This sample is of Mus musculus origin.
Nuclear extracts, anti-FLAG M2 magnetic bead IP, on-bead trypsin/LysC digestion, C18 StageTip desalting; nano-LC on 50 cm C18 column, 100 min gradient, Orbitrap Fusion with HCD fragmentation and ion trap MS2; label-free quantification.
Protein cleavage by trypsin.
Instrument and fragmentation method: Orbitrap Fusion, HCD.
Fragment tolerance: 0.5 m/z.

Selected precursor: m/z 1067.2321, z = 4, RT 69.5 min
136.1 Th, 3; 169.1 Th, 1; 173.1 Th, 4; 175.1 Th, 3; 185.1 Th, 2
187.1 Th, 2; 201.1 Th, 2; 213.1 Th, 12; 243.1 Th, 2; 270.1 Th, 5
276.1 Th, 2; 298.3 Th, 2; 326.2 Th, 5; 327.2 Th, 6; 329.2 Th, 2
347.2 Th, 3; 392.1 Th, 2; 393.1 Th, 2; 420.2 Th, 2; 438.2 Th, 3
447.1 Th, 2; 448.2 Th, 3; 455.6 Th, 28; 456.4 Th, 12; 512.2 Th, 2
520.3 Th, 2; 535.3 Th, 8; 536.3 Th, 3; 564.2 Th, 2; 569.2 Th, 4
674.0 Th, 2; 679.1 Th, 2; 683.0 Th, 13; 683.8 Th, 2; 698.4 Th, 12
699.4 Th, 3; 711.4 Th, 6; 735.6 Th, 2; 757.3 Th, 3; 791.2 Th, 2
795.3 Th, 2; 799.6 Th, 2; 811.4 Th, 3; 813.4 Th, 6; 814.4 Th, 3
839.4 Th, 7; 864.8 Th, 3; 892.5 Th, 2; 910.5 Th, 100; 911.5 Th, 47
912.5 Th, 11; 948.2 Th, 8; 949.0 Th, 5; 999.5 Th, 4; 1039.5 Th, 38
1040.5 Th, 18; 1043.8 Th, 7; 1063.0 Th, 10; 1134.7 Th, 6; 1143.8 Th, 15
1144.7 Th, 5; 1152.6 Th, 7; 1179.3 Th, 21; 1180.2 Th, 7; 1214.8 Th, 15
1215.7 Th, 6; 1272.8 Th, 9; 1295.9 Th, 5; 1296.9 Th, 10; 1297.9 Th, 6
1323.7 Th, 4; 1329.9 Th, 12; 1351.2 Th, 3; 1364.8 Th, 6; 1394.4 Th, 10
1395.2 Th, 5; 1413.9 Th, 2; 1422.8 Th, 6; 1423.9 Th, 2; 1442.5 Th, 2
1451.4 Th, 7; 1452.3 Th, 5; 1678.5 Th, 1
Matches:
1) SLPEHFQ[+0.9840]AEPYGLEDDTRSLAADDEGGPDLEPDYSTATR (weak)
2) SLPEHFQAEPYGLEDDTRSLAADDEGGPDLEPDYSTATR at M+1 (very weak)
Observed mass: 4264.899 Da
Interpreted peaks for the leading candidate: 910.5 is y8 | 1039.5 is y9 | 1179.3 is b21^2 | 1214.8 is b22^2 | 1143.8 is b20^2 | 683.0 is y12^2 | 698.4 is y6 | 1329.9 is b24^2 | 1063.0 is precursor-H2O^4 | 1272.8 is b23^2 | 535.3 is y5 | 1152.6 is y10 | 813.4 is y7 | 173.1 is a2 | 175.1 is y1 | 699.4 is y6 isotope | 814.4 is y7 isotope | 448.2 is y4 | 136.1 is imm. Y | 347.2 is y3 | 892.5 is y8-H2O | 276.1 is y2 | 329.2 is y3-H2O | 201.1 is b2 | 298.3 is b3